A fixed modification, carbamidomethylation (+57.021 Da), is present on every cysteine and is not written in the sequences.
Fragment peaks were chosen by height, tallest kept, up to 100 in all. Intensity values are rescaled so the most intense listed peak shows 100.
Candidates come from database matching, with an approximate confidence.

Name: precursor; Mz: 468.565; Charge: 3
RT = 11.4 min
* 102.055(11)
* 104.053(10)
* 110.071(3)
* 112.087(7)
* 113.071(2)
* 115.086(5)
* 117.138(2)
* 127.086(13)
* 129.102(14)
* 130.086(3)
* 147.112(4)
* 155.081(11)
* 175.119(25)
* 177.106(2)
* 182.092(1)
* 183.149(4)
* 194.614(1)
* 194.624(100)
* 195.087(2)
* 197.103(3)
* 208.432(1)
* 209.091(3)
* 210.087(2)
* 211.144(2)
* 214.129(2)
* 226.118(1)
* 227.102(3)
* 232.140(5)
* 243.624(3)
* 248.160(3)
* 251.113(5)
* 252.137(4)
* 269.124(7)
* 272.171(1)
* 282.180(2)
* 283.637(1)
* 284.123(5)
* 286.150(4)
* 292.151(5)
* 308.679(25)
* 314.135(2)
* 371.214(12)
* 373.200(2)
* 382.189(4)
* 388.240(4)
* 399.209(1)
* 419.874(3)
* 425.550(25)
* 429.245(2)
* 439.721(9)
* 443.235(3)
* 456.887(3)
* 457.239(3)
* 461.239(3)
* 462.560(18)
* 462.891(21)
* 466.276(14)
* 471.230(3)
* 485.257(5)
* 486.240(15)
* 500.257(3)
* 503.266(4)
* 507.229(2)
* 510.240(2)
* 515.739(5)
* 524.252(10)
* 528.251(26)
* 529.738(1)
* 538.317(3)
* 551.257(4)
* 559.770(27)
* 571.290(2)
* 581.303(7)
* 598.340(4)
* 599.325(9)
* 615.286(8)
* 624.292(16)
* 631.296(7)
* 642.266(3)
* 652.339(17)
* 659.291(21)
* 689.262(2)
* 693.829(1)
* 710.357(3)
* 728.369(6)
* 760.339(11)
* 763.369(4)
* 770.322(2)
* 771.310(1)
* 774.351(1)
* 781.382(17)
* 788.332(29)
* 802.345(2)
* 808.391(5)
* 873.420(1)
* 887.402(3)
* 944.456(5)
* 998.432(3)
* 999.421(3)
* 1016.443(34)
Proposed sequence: ERANGMELDGRR (confidence 0.99)
PTMs: none; Calculated monoisotopic mass: 1402.6735 Da; Intensity explained: 68%; Bonds covered: 10 of 11; Measured neutral mass: 1402.673 Da
Interpreted peaks: 175.12: y1; 388.24: y3; 194.62: y3++; 503.27: y4; 252.14: y4++; 308.68: y5++; 373.20: y6++; 524.25: y9++; 559.77: y10++; 425.55: y11+++; 286.15: b2; 471.23: b4; 528.25: b5; 659.29: b6; 788.33: b7; 1016.44: b9; 615.29: b11++; 371.21: y3-NH3; 485.26: y4-H2O; 486.24: y4-NH3; 243.62: y4-NH3++; 598.34: y5-H2O; 599.33: y5-NH3; 728.37: y6-NH3; 515.74: y9-NH3++; 551.26: y10-NH3++; 269.12: b2-NH3; 510.24: b5-H2O; 642.27: b6-NH3; 770.32: b7-H2O; 771.31: b7-NH3; 998.43: b9-H2O; 999.42: b9-NH3; 102.06: a1; 443.24: a4; 500.26: a5; 631.30: a6; 760.34: a7; 462.56: precursor-H2O+++; 462.89: precursor-NH3+++; 214.13: int GR; 399.21: int RANG; 104.05: M immonium; 112.09: R-NH3 immonium

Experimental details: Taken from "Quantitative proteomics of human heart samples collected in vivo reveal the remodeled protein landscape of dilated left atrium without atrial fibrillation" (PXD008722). The sample is from Homo sapiens. Sample conditions: material: right atrium biopsy; clinical group: mitral valve regurgitation; fraction: 12. Protease: trypsin. The measurements used Q Exactive as the mass spectrometer and HCD for fragmentation.